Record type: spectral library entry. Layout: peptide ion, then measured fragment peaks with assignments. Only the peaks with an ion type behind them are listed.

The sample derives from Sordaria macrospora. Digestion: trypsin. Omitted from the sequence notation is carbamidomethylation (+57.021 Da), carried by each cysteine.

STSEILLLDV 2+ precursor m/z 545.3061
* (86.097 100) <immonium L/I>
* (233.113 59) <y2>
* (118.086 31) <y1>
* (227.175 27) <internal IL>
* (229.118 26) <internal LD>
* (199.180 22) <internal IL-CO>
* (500.235 15) <b5-H2O>
* (631.328 12) <b6>
* (387.147 9) <b4-H2O>
* (405.160 8) <b4>
* (215.102 7) <y2-H2O>
* (330.163 7) <internal SEI>
* (518.245 7) <b5>
* (201.123 6) <internal LD-CO>
* (161.091 6) <a2>
* (443.246 5) <internal SEIL>
* (189.087 4) <b2>
* (84.045 4) <immonium E-H2O>
P(correct): 99%

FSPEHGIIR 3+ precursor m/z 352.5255
* (120.081 100) <immonium F>
* (175.119 38) <y1>
* (86.097 35) <immonium L/I>
* (458.308 30) <y4>
* (595.369 29) <y5>
* (207.112 23) <a2>
* (298.186 21) <y5(2+)>
* (724.407 19) <y6>
* (110.072 18) <immonium H>
* (411.235 7) <y7(2+)>
* (235.108 4) <b2>
* (288.205 3) <y2>
* (84.045 3) <immonium E-H2O>
* (454.750 2) <y8(2+)>
* (102.055 2) <immonium E>
P(correct): 99%

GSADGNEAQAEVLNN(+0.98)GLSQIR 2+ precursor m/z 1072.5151
* (1015.553 100) <y9>
* (673.397 86) <y6>
* (1314.700 82) <y12>
* (1114.624 68) <y10>
* (902.472 68) <y8>
* (1243.669 56) <y11>
* (1513.789 46) <y14>
* (1442.760 40) <y13>
* (503.293 29) <y4>
* (788.428 28) <y7>
* (614.206 24) <b7-NH3>
* (175.119 16) <y1>
* (1425.745 16) <y13-NH3>
* (485.163 12) <b6-NH3>
* (288.202 12) <y2>
* (631.233 10) <b7>
* (685.245 10) <b8-NH3>
* (702.266 10) <b8>
* (613.220 9) <b7-H2O>
* (813.306 8) <b9-NH3>
* (416.260 8) <y3>
* (1226.622 8) <y11-NH3>
* (684.261 7) <b8-H2O>
* (616.375 7) <y5>
* (1642.808 6) <y15>
* (830.322 6) <b9>
* (1625.807 5) <y15-NH3>
* (812.313 5) <b9-H2O>
* (1112.440 5) <b12-NH3>
* (484.176 5) <b6-H2O>
* (884.340 5) <b10-NH3>
* (1297.680 5) <y12-NH3>
* (901.356 5) <b10>
* (998.528 4) <y9-NH3>
* (301.113 4) <internal GNE>
* (244.092 4) <internal NE>
* (1012.383 4) <b11-H2O>
* (313.113 3) <b4-H2O>
* (1030.412 3) <b11>
* (416.141 3) <internal DGNE>
P(correct): 99%

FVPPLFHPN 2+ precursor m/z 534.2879
* (230.114 100) <y2>
* (592.324 88) <internal PPLFH>
* (219.149 84) <a2>
* (724.377 72) <y6>
* (821.428 68) <y7>
* (411.218 63) <y7(2+)>
* (86.097 62) <immonium L/I>
* (120.081 59) <immonium F>
* (495.272 29) <internal PLFH>
* (362.693 20) <y6(2+)>
* (247.145 19) <b2>
* (514.240 10) <y4>
* (402.704 9) <y7-NH3(2+)>
* (367.172 9) <y3>
* (455.265 9) <internal PPLF>
* (213.087 8) <y2-NH3>
* (349.162 7) <y3-H2O>
* (211.143 7) <internal PL>
* (110.071 7) <immonium H>
* (235.119 6) <internal HP>
* (308.196 5) <internal PPL>
* (804.402 5) <y7-NH3>
* (707.356 5) <y6-NH3>
* (183.149 4) <internal PL-CO>
* (398.217 3) <internal LFH>
* (285.134 3) <internal FH>
* (358.213 3) <internal PLF>
P(correct): 99%